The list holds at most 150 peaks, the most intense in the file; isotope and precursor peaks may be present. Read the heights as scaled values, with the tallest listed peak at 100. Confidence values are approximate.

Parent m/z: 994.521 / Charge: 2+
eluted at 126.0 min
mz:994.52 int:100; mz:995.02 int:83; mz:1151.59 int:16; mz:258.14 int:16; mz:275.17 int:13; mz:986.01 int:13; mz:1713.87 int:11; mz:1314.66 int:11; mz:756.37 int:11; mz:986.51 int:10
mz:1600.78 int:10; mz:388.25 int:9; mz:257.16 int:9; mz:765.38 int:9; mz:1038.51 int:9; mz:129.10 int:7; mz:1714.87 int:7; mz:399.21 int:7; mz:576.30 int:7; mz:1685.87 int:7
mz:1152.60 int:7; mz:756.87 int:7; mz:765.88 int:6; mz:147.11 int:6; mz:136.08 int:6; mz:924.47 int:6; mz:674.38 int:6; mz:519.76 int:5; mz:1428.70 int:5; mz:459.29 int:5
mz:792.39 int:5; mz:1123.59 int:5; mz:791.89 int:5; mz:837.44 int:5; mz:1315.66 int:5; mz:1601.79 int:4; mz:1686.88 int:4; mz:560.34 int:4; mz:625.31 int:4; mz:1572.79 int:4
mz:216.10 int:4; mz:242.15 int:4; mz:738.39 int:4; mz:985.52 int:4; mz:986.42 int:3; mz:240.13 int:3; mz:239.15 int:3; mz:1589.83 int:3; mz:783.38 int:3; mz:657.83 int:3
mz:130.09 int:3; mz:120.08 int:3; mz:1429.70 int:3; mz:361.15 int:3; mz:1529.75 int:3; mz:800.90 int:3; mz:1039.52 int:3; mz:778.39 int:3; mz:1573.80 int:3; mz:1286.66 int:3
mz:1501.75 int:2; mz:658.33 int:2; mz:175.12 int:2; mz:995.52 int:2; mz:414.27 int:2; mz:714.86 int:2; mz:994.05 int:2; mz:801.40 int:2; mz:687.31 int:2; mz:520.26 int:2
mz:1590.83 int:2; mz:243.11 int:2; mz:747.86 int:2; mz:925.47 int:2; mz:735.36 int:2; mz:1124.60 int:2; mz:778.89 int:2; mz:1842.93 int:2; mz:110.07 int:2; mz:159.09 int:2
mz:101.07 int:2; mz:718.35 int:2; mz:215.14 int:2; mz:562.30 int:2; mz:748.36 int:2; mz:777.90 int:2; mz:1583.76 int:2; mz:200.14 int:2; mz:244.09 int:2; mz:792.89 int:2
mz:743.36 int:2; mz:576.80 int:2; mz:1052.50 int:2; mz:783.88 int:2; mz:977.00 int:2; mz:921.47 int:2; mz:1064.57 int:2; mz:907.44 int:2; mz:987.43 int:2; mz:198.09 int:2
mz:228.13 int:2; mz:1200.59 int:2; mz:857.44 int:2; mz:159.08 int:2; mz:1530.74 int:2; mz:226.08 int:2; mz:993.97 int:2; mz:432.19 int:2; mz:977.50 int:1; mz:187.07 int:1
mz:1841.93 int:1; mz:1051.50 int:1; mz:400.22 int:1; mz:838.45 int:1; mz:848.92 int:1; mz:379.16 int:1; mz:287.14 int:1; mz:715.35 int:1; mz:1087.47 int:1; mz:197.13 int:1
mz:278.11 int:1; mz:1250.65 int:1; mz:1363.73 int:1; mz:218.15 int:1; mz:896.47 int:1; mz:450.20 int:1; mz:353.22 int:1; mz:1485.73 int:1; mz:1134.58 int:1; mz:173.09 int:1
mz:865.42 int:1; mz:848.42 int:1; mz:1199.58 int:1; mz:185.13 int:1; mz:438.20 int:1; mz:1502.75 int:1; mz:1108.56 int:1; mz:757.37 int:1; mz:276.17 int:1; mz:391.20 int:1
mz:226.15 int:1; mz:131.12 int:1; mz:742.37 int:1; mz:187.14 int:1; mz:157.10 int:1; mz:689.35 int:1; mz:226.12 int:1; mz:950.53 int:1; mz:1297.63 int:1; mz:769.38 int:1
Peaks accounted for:
- y_1 +K, 147.11
- y_2 +Q, 275.17
- y_3 +I, 388.25
- y_4 +A, 459.29
- y_5 +T, 560.34
- y_6 +N, 674.38
- y_7 +Y, 837.44
- y_8 +I, 950.53
- y_9 +N, 1064.57
- y_10 +W, 1250.65
- y_11 +L, 1363.73
- y_13 +PE, 1589.83
- b_2 +NQ, 243.11
- b_3 +R, 399.21
- b_5 +PE, 625.31
- b_6 +L, 738.39
- b_7 +W, 924.47
- b_8 +N, 1038.51
- b_8^2, 519.76
- b_9 +I, 1151.59
- b_9^2, 576.30
- b_10 +Y, 1314.66
- b_10^2, 657.83
- b_11 +N, 1428.70
- b_11^2, 714.86
- b_12 +T, 1529.75
- b_12^2, 765.38
- b_13 +A, 1600.78
- b_13^2, 800.90
- b_14 +I, 1713.87
- b_14^2, 857.44
- b_15 +Q, 1841.93
- b_15^2, 921.47
- y_1-H2O, 129.10
- y_1-NH3, 130.09
- y_2-H2O, 257.16
- y_2-NH3, 258.14
- y_13-NH3, 1572.79
- b_2-NH3, 226.08
- b_7-NH3, 907.44
- b_9-NH3, 1134.58
- b_10-NH3, 1297.63
- b_12-H2O^2, 756.37
- b_13-NH3, 1583.76
- b_13-H2O^2, 791.89
- b_13-NH3^2, 792.39
- b_14-NH3^2, 848.92
- a_7, 896.47
- a_9, 1123.59
- a_10, 1286.66
- a_12, 1501.75
- a_14, 1685.87
- prec-H2O^2, 985.52
- prec-NH3^2, 986.01
- prec^2, 994.52
- internal-TA, 173.09
- internal-AI, 185.13
- internal-NT-H2O, 198.09
- internal-NI-CO, 200.14
- internal-NT, 216.10
- internal-NI, 228.13
- internal-IQ, 242.15
- internal-YN, 278.11
- internal-NTA, 287.14
- internal-YNT-H2O, 361.15
- internal-YNT, 379.16
- internal-NIY, 391.20
- internal-NTAI, 400.22
- internal-YNTA, 450.20
- immonium Q, 101.07
- immonium Y, 136.08
- immonium W, 159.09
- y_2 iso1, 276.17
- b_8^2 iso1, 520.26
- b_9^2 iso1, 576.80
- b_10^2 iso1, 658.33
- b_11^2 iso1, 715.35
- b_12-H2O^2 iso1, 756.87
- b_12-H2O^2 iso2, 757.37
- b_12^2 iso1, 765.88
- b_13-NH3^2 iso1, 792.89
- b_13^2 iso1, 801.40
- y_7 iso1, 838.45
- b_7 iso1, 925.47
- prec-NH3^2 iso1, 986.51
- prec^2 iso1, 995.02
- prec^2 iso2, 995.52
- b_8 iso1, 1039.52
- a_9 iso1, 1124.60
- b_9 iso1, 1152.60
- b_10 iso1, 1315.66
- b_11 iso1, 1429.70
- a_12 iso1, 1502.75
- y_13-NH3 iso1, 1573.80
- y_13 iso1, 1590.83
- b_13 iso1, 1601.79
- a_14 iso1, 1686.88
- b_14 iso1, 1714.87
- b_15 iso1, 1842.93
Best hit: NQRPELWNIYNTAIQK
Estimated probability: 0.99
Modifications: none
Molecular formula: C89H138N26O26
Monoisotopic mass: 1987.0276 Da
Matched intensity: 88%
Backbone bonds with an ion: 13 of 15

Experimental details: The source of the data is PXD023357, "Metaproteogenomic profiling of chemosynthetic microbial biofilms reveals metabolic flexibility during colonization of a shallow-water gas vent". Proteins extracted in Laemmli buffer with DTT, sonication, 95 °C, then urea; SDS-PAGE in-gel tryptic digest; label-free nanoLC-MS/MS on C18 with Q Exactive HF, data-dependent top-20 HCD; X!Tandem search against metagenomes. Recorded for this sample: organism: microbial mat metagenome (Epsilon- and Gammaproteobacteria); material: filamentous microbial biofilm; setting: shallow-water marine gas vent, about 3 m depth; extract: total protein, Laemmli buffer and urea, in-gel trypsin digest; method: label-free nanoLC-MS/MS, C18, Q Exactive HF, data-dependent acquisition. Protease used: trypsin.